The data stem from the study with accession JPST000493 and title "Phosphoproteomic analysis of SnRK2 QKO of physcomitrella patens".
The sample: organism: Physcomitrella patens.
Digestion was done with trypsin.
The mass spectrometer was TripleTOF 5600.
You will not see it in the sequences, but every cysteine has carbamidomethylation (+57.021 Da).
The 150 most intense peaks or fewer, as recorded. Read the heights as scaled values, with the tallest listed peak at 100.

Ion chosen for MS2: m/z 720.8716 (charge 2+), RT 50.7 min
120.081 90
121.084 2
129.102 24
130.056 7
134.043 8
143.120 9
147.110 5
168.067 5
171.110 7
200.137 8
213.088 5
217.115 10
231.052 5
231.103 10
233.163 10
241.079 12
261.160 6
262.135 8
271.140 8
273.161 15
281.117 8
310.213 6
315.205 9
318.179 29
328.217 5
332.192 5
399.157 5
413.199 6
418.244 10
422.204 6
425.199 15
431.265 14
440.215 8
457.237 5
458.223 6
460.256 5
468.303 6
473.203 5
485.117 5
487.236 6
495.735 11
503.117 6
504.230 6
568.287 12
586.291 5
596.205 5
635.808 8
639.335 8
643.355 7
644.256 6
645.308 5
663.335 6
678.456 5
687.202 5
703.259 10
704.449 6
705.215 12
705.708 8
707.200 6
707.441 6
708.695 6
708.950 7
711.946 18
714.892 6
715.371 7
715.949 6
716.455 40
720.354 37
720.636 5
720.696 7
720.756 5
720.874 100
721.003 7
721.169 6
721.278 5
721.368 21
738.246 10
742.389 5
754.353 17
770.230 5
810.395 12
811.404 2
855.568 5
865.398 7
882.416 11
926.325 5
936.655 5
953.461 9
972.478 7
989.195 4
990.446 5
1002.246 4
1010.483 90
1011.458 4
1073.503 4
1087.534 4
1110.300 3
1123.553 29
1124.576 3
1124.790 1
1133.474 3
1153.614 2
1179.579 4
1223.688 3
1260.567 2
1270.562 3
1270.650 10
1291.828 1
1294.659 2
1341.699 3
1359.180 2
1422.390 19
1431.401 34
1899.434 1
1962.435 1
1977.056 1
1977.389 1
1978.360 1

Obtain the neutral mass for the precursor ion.
Taking the proton mass 1.00728 off the m/z and then multiplying by 2 gives 1439.729 Da.

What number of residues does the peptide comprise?
The peptide has 13 residues.

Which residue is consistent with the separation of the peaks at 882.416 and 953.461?
Here the gap is 71.045, a match for alanine (A) with its residue mass of 71.037.

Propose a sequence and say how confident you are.
- VAFLGAQDTLYDK, 0.99

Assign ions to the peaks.
147.11 (y1), 262.14 (y2), 425.20 (y3), 639.34 (y5), 754.35 (y6), 882.42 (y7), 953.46 (y8), 1010.48 (y9), 1123.55 (y10), 1270.65 (y11), 635.81 (y11(2+)), 171.11 (b2), 318.18 (b3), 431.27 (b4), 1179.58 (b11), 129.10 (y1-H2O), 865.40 (y7-NH3), 143.12 (a2), 332.19 (int. AFL), 458.22 (int. QDTL), 120.08 (immonium F), 121.08 (immonium F+i)

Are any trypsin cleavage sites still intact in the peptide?
No site was missed.

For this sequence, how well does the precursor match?
The error is -0.7 ppm, given a calculated m/z of 720.8721.

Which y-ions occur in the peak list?
y1, y2, y3, y5, y6, y7, y8, y9, y10 and y11.